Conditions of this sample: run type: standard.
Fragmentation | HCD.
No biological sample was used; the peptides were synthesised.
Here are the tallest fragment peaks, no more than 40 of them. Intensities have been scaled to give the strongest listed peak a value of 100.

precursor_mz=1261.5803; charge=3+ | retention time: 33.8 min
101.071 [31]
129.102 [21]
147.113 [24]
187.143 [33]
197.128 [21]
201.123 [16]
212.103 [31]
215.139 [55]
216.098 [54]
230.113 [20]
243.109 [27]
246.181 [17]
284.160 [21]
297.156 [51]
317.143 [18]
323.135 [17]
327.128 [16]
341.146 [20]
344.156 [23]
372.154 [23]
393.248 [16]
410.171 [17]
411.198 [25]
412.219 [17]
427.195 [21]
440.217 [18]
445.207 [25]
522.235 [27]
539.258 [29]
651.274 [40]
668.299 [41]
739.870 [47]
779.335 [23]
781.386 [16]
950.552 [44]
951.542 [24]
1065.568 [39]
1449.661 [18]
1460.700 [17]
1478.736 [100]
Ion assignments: 101.071 Imm-Q | 129.102 y1-H2O | 147.113 y1 | 187.143 a2 | 197.128 y3(2+) | 215.139 b2 | 246.181 y2 | 284.160 b3-H2O | 297.156 int(PAQ) | 317.143 int(TSQ) | 327.128 int(DPN) | 344.156 int(SQQ) | 372.154 int(NQE) | 393.248 y3 | 411.198 int(PAQN) | 412.219 b4-H2O | 445.207 int(TSQQ) | 539.258 int(PAQNQ) | 668.299 int(PAQNQE) | 739.870 y13(2+) | 1065.568 y9 | 1460.700 y13-H2O
Call: LTSQQTVEPAQNQEIC[Carbamidomethyl]SSGMDPNSDDSSRNLFVK (low)
Observed mass: 3781.719 Da